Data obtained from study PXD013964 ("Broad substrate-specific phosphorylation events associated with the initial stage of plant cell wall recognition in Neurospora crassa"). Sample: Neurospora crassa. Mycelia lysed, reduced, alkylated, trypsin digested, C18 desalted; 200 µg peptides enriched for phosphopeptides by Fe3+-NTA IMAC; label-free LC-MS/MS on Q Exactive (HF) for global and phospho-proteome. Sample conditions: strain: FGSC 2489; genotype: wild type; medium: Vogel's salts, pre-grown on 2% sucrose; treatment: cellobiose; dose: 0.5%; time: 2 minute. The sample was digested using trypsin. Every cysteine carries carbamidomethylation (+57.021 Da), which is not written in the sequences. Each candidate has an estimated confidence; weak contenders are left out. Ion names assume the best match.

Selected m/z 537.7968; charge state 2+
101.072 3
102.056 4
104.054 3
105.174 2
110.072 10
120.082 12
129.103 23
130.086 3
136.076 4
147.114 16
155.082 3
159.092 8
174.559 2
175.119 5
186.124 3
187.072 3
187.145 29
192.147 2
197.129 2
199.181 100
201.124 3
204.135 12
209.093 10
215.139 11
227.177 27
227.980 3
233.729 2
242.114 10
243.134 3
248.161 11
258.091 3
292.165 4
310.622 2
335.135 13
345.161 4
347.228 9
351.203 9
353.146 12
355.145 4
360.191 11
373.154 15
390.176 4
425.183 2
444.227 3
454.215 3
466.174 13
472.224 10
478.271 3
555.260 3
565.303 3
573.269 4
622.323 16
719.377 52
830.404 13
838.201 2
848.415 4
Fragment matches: 147.114 y1; 248.161 y2; 347.228 y3; 478.271 y4; 565.303 y5; 622.323 y6; 719.377 y7; 360.191 y7^2; 848.415 y8; 227.177 b2; 129.103 y1-H2O; 130.086 y1-NH3; 830.404 y8-H2O; 199.181 a2; 155.082 int. PG; 201.124 int. VT; 215.139 int. IE-CO; 242.114 int. PGS; 243.134 int. IE; 373.154 int. PGSM; 472.224 int. PGSMV; 573.269 int. PGSMVT; 102.056 immonium E; 104.054 immonium M
ID: IIEPGSMVTK
Confidence: 0.99
Mods: none
Molecular formula: C47H83N11O15S
Theoretical neutral mass: 1073.5791 Da
Precursor error: -0.0 ppm
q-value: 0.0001
Organism: Neurospora crassa
Neutral mass: 1073.579 Da
Order not fixed by the main ion series: none